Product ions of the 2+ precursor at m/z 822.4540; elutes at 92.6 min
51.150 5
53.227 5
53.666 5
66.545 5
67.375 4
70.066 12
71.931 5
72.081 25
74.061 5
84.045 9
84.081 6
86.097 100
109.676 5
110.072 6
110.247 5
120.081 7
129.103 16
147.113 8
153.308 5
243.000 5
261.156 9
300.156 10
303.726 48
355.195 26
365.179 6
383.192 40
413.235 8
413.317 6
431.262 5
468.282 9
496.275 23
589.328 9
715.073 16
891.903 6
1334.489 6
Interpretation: (pyro)-QASLIIDAIFGTGLNK - 90%
PTMs: cyclisation to pyroglutamate on the N-terminus
Molecular formula: C75H122N18O23
Share of listed intensity explained: 61%
From protein: NAD(P)H-hydrate epimerase (nnrE, A0A3F3HGE1)
Location: 114-129
Organism: Fructobacillus tropaeoli
Fragment matches: L/I immonium = 86.10, b4 = 383.19, a4 = 355.20, b5 = 496.28, y1-H2O = 129.10, int(IDA) = 300.16, a5 = 468.28, y6 = 589.33, y2 = 261.16, a1 = 84.05, y1 = 147.11, F immonium = 120.08, K-NH3 immonium = 84.08, b4-H2O = 365.18, T immonium = 74.06, y4 = 431.26

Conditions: This sample is of Fructobacillus tropaeoli origin. Conditions of this sample: strain: CRL 2034; material: cell-free extract; medium: MRSf; time: 24 h growth; extract: size-exclusion chromatography selenium peak fraction, trypsin digest. Proteins were subjected to digestion with trypsin. Setup: Q Exactive HF, HCD.